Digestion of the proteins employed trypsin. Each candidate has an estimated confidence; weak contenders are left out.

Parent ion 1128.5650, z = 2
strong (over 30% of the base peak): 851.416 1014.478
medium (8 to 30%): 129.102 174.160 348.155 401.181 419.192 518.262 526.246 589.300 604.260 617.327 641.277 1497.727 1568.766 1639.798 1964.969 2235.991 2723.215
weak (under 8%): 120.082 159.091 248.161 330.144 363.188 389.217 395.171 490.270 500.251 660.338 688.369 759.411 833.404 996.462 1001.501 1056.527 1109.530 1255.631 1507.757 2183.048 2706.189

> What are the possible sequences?
EAFAVVAANQQLYPLDYDTK
Probability: 99%

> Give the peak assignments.
851.416 -> y7 | 1014.478 -> y8 | 518.262 -> b5 | 419.192 -> b4 | 1639.798 -> y14 | 129.102 -> y1-H2O | 1568.766 -> y13 | 1497.727 -> y12 | 641.277 -> y5 | 617.327 -> b6 | 526.246 -> y4 | 348.155 -> b3 | 401.181 -> b4-H2O | 604.260 -> internal PLDYD | 500.251 -> b5-H2O | 833.404 -> y7-H2O | 688.369 -> b7 | 1255.631 -> y10 | 120.082 -> imm F | 490.270 -> a5 | 248.161 -> y2 | 330.144 -> b3-H2O | 759.411 -> b8 | 363.188 -> y3 | 1001.501 -> b10 | 389.217 -> internal AFAV | 996.462 -> y8-H2O

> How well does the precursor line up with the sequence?
By calculation the m/z is 1128.5628, which means an error of +2.0 ppm.